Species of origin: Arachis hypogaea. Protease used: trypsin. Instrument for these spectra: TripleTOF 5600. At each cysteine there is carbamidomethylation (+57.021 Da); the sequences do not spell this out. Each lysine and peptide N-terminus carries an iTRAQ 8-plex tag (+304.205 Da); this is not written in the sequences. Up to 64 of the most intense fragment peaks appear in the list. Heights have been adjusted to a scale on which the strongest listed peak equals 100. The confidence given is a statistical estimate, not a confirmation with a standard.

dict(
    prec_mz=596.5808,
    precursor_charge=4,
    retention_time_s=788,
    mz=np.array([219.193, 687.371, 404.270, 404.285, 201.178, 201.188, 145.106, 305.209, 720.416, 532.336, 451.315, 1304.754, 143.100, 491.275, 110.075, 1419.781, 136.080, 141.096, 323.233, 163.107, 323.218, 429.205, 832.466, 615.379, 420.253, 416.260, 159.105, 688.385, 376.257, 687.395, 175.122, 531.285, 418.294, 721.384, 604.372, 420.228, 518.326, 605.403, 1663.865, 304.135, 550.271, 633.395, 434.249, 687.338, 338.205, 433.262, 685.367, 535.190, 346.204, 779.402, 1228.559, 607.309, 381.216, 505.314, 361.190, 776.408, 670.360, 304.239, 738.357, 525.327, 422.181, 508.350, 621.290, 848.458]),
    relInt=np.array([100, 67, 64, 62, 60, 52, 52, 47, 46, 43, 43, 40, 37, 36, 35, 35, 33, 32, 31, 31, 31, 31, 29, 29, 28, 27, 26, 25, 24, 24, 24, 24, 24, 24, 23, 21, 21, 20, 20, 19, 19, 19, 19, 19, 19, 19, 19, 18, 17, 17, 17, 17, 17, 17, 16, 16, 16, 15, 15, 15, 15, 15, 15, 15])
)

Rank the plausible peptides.
* VQTSPFDGQKPGTSGLR (99%)

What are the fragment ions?
y1 at 175.12 | intact tag at 305.21 | b1 at 404.29 | b2 at 532.34 | a3 at 605.40 | b3-H2O at 615.38 | b3 at 633.40 | y7-NH3 at 670.36 | y7 at 687.37 | b4 at 720.42 | y13++ at 832.47 | y10 at 1304.75 | y11 at 1419.78

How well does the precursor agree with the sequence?
The error is -7.4 ppm, given a calculated m/z of 596.5852.

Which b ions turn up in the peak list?
b1, b2, b3 and b4.

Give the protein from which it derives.
phosphoglucomutase (alpha-D-glucose-1,6-bisphosphate-dependent) (Ahy_A05g022320, A0A444Z2W0), residues 9 to 25.

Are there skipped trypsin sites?
Count: 0.